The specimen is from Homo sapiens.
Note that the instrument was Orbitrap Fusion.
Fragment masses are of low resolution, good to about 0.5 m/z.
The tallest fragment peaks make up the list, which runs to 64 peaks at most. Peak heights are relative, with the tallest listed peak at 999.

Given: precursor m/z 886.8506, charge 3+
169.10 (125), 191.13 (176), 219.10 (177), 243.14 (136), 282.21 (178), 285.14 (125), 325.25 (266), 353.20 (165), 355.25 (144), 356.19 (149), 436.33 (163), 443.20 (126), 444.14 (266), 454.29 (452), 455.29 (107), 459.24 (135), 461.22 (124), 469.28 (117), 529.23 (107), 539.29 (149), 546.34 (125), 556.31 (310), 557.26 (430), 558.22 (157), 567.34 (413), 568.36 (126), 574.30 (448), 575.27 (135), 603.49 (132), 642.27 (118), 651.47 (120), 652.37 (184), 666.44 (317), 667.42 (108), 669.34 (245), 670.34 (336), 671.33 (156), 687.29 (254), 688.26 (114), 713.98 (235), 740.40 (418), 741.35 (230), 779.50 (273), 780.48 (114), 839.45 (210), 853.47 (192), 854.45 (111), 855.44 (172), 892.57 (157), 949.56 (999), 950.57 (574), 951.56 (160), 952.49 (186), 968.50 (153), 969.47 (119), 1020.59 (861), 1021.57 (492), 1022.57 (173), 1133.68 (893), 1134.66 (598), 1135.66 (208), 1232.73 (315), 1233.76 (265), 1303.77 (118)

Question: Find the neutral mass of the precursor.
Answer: With 1.00728 as the proton mass, (m/z − 1.00728) × 3 = 2657.530 Da.

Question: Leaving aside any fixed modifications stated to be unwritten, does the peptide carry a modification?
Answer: Yes. To report: a heavy SILAC label on K27.

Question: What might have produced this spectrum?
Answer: SMAGNIIPAIATTNAVIAGLIVLEGLK[Label:13C(6)15N(2)] 99%

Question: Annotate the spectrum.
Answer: 325.25 is y3; 454.29 is y4; 567.34 is y5; 666.44 is y6; 779.50 is y7; 892.57 is y8; 949.56 is y9; 1020.59 is y10; 1133.68 is y11; 1232.73 is y12; 1303.77 is y13; 652.37 is y13²⁺; 219.10 is b2; 461.22 is b5; 574.30 is b6; 687.29 is b7; 855.44 is b9; 968.50 is b10; 713.98 is b15²⁺; 443.20 is b5-H2O; 444.14 is b5-NH3; 556.31 is b6-H2O; 557.26 is b6-NH3; 670.34 is b7-NH3; 191.13 is a2; 669.34 is b7-H2O or b14-H2O²⁺; 455.29 is y4 13C; 558.22 is b6-NH3 13C; 568.36 is y5 13C; 575.27 is b6 13C; 667.42 is y6 13C; 671.33 is b7-NH3 13C; 688.26 is b7 13C; 780.48 is y7 13C; 950.57 is y9 13C; 969.47 is b10 13C; 1021.57 is y10 13C; 1134.66 is y11 13C; 1233.76 is y12 13C

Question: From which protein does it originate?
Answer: SUMO-activating enzyme subunit 2 (UBA2, Q9UBT2), residues 378 to 404.

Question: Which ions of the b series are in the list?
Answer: b2, b5, b6, b7, b9, b10 and b15.